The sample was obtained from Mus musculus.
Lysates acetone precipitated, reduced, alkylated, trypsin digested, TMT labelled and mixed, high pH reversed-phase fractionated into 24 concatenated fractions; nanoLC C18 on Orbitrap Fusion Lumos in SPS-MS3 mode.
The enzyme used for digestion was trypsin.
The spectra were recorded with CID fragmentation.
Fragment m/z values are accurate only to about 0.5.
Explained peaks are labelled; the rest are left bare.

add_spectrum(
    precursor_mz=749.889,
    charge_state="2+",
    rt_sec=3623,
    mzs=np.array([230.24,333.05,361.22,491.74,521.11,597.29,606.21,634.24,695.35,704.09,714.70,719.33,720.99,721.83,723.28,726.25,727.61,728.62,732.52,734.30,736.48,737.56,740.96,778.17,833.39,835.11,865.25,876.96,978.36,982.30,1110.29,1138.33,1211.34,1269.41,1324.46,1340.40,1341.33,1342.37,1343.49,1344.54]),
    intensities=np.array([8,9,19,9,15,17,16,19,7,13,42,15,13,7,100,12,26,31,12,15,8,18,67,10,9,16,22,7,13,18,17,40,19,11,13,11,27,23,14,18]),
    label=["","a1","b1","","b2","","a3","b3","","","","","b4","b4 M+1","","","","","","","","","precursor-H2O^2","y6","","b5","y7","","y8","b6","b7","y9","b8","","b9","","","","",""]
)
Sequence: (tmt)-MC(cam)LSNFQTIR
How sure: 0.99
PTMs: a TMT 6/10/11-plex tag on the N-terminus and carbamidomethylation on C2; Matched intensity: 42%; Backbone bonds with an ion: 9 of 9; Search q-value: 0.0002; Protein: Ectoderm-neural cortex protein 1 (Enc1, O35709); Order taken from the database: none